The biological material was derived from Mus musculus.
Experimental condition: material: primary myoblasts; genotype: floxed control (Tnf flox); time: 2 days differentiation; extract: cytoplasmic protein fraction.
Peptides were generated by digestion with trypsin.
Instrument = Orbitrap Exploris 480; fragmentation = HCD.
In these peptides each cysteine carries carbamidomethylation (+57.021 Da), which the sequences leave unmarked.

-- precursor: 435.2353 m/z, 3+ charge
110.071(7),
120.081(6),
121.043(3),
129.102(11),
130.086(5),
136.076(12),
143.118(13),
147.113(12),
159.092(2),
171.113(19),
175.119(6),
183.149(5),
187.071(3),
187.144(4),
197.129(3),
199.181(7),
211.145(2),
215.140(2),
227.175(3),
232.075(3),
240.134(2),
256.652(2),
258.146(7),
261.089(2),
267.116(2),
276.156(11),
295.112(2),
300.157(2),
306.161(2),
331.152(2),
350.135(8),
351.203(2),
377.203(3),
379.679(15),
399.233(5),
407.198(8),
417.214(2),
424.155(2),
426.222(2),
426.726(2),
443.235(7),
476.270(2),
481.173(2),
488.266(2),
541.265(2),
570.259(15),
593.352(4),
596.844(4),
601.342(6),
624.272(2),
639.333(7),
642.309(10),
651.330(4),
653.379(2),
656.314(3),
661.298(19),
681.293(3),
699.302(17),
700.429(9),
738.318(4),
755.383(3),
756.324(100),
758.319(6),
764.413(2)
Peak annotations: 147.11 y1, 351.20 y3, 488.27 y4, 651.33 y5, 764.41 y6, 443.24 b4, 653.38 b6, 129.10 y1-H2O, 130.09 y1-NH3, 110.07 imm. H, 120.08 imm. F, 136.08 imm. Y
Best candidate: RANTPLYHGFK [strong]
Formula: C60H90N18O15 | Calculated monoisotopic mass: 1302.6833 Da | Error: +0.6 ppm | Explained intensity: 16% | Bonds covered: 6 of 10 | Protein match: E3 ubiquitin-protein ligase UBR4 (Ubr4, A2AN08) | Protein's organism: Mus musculus | Precursor neutral mass: 1302.684 Da
Likely co-fragmented peptide: LGEYMEK/2 at m/z 435.21, with 171.11 b2, 276.16 y2, 300.16 b3, 407.20 y3, 570.26 y4, 699.30 y5, 756.32 y6